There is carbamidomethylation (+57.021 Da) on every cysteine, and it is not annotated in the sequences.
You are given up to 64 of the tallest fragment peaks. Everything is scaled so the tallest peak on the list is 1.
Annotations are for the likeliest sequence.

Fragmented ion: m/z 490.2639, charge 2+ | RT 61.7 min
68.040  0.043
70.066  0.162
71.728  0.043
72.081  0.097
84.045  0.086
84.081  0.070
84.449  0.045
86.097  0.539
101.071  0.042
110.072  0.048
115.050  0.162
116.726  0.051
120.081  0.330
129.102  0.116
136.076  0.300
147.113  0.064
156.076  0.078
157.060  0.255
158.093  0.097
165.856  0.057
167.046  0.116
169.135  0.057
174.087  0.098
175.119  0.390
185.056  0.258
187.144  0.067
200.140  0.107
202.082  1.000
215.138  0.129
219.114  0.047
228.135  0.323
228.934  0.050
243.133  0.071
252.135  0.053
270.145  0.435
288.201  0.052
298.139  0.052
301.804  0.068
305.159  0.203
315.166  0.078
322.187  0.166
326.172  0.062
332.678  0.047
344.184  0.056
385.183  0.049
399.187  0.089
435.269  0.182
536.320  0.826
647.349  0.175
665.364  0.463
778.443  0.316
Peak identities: 84.045 immonium E-H2O | 86.097 immonium L/I | 120.081 immonium F | 158.093 y1-NH3 | 174.087 a2 | 175.119 y1 | 185.056 b2-NH3 | 187.144 int TI-CO | 200.140 int NL-CO | 202.082 b2 | 215.138 int TI | 228.135 int NL | 243.133 int LE | 298.139 b3-NH3 | 305.159 y2-NH3 | 315.166 b3 | 322.187 y2 | 435.269 y3 | 536.320 y4 | 647.349 y5-H2O | 665.364 y5 | 778.443 y6
Likeliest peptide: SNLETIFR [99%]
Molecular formula: C43H70N12O14 | Mass error: -0.2 ppm | Matched intensity: 68% | Bonds covered: 6 of 7 | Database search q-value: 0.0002 | Observed mass: 978.513 Da | Order not fixed by the main ion series: S1-N2

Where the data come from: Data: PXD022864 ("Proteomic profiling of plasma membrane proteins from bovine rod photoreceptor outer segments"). The study's record names Bos taurus and Mus musculus. Recorded for this sample: material: retina serial section; section number: 2. Digestion protease: trypsin. The instrument in this experiment was Q Exactive HF; ions were fragmented by HCD.